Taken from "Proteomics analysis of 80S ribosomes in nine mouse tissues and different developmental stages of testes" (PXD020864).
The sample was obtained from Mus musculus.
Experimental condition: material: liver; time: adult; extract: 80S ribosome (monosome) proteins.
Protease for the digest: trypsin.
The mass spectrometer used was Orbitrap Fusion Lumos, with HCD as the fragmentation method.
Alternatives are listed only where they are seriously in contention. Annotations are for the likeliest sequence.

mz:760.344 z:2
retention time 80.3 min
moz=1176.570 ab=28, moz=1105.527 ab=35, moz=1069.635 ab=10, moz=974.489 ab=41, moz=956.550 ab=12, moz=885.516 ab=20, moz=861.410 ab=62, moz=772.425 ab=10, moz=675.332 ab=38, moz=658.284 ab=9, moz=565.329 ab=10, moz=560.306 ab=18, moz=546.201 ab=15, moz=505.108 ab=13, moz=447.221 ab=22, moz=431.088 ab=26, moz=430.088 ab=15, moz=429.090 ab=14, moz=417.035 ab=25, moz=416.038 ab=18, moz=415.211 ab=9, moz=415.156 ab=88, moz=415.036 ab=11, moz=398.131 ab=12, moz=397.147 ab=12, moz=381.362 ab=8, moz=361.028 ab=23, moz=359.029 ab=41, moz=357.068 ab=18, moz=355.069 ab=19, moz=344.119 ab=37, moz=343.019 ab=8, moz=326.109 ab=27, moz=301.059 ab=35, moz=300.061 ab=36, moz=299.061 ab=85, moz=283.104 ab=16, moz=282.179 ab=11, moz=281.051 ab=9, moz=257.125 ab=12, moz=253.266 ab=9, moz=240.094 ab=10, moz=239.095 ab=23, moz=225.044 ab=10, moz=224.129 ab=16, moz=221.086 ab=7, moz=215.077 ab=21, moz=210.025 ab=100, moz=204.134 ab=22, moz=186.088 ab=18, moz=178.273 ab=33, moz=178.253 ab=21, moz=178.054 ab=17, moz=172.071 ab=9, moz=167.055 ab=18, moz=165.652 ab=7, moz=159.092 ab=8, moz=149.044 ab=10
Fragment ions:
- y2, 204.134
- y4, 447.221
- y5, 560.306
- y6, 675.332
- y7, 861.410
- y8, 974.489
- y9, 1105.527
- y10, 1176.570
- b3, 344.119
- b4, 415.156
- b5, 546.201
- b3-H2O, 326.109
- b4-H2O, 397.147
- b4-NH3, 398.131
- internal GQA, 257.125
- imm. W, 159.092
ID: (+43.01)-DGQAMLWDLNEGK
Confidence: less likely
Neutral mass: 1518.673 Da